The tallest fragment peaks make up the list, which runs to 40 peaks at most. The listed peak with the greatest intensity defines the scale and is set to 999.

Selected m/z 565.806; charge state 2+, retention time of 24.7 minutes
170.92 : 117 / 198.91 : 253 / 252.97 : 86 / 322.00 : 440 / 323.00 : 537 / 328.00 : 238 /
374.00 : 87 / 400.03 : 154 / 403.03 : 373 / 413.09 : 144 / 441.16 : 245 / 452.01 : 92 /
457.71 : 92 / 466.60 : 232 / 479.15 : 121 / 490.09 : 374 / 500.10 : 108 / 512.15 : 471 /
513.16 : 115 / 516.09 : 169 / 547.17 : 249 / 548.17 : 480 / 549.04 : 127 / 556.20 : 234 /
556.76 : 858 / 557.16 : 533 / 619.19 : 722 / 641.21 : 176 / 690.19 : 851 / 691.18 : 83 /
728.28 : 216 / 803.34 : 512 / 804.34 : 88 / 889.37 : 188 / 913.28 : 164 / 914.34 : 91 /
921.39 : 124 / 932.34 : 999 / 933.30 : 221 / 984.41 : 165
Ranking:
  VVELAESGQAK	0.99
Elemental formula: C48H83N13O18; Monoisotopic mass: 1129.5979 Da; Explained intensity: 68%; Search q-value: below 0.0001; Observed mass: 1129.597 Da
What each peak is: 932.34 -> y9, 556.76 -> prec-18(2+), 690.19 -> y7, 619.19 -> y6, 803.34 -> y8, 512.15 -> b5, 490.09 -> y5, 403.03 -> y4, 198.91 -> b2, 441.16 -> b4, 328.00 -> b3, 466.60 -> y9(2+), 933.30 -> y9 13C, 728.28 -> b7, 641.21 -> b6, 516.09 -> y10(2+), 984.41 -> b10, 913.28 -> b9, 413.09 -> a4, 170.92 -> a2, 513.16 -> b5 13C, 457.71 -> y9-18(2+), 804.34 -> y8 13C, 691.18 -> y7 13C

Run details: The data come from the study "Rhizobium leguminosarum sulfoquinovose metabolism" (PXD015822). Organism(s): Rhizobium cf. leguminosarum. The protease used was trypsin. Run on LTQ Orbitrap Elite, fragmented with CID. Fragment masses are of low resolution, good to about 0.5 m/z.